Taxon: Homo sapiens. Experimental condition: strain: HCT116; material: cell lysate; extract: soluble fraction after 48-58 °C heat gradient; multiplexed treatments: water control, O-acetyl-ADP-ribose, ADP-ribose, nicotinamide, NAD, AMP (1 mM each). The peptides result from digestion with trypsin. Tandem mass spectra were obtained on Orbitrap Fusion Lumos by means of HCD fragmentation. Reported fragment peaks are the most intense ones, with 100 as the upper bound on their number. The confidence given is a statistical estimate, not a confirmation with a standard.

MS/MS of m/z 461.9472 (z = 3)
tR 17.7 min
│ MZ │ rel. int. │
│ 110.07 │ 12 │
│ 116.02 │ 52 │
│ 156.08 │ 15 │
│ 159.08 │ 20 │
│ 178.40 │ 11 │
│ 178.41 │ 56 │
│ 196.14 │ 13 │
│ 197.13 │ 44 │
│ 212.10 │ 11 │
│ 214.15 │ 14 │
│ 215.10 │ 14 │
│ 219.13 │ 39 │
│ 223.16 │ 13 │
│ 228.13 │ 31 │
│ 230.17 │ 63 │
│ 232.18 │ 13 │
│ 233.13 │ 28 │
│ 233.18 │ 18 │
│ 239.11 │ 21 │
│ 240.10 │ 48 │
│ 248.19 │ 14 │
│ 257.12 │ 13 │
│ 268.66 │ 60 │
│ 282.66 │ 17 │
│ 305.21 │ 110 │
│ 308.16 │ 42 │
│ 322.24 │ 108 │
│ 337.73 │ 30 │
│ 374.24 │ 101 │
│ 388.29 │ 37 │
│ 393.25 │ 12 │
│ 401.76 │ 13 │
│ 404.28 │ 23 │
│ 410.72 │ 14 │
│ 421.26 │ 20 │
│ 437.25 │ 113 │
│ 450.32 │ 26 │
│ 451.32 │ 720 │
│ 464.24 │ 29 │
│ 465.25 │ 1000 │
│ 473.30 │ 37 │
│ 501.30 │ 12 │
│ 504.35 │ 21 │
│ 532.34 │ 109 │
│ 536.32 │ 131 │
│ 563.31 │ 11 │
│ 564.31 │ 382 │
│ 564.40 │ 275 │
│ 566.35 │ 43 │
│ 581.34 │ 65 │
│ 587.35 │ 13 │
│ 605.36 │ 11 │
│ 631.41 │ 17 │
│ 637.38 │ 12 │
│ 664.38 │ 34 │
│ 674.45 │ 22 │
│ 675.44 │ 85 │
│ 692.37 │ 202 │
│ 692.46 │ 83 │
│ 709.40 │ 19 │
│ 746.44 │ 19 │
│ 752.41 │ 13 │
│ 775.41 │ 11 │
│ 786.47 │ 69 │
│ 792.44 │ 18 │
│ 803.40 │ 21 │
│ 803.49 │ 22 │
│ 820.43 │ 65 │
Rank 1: (+304.21)-MAGQQLK(+304.21), uncertain, 60%; or (+304.21)-MAQGQLK(+304.21), outside chance, 10%; or another sequence or form, outside chance, 30%
Two adjacent residues could be the other way round.
Measured neutral mass: 1382.820 Da
Ion assignments, assuming the first:
* 451.32 = y_1
* 564.40 = y_2
* 692.46 = y_3
* 564.31 = b_3
* 692.37 = b_4
* 820.43 = b_5
* 674.45 = y_3-H2O
* 675.44 = y_3-NH3
* 803.49 = y_4-NH3
* 803.40 = b_5-NH3
* 536.32 = a_3
* 664.38 = a_4
* 792.44 = a_5
* 257.12 = internal QQ
* 305.21 = whole tag